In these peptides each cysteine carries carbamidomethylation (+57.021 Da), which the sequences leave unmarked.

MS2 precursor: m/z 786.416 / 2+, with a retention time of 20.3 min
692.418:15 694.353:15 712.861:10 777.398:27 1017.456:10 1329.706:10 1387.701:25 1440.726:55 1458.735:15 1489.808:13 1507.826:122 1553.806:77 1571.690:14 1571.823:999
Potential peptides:
* ALKKNHKEEM[+15.9949]SQL [0.90]
Modifications: oxidation on M10 | Matched intensity: 81% | Backbone bonds with an ion: 4 of 12 | Species: Homo sapiens | Precursor neutral mass: 1570.817 Da | Cleavage: one end was not made by the enzyme | Stretches of unproven order: A1-L2, K3-N5, K7-Q12
Ion assignments: y8 = 1017.46 | y11 = 1387.70 | y11^2 = 694.35 | b6 = 692.42 | b12 = 1440.73 | parent-H2O^2 = 777.40 | parent = 1571.82

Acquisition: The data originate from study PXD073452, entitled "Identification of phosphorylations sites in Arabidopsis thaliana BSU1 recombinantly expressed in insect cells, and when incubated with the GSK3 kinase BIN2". The specimen is from Arabidopsis thaliana. Protein digestion was performed with chymotrypsin.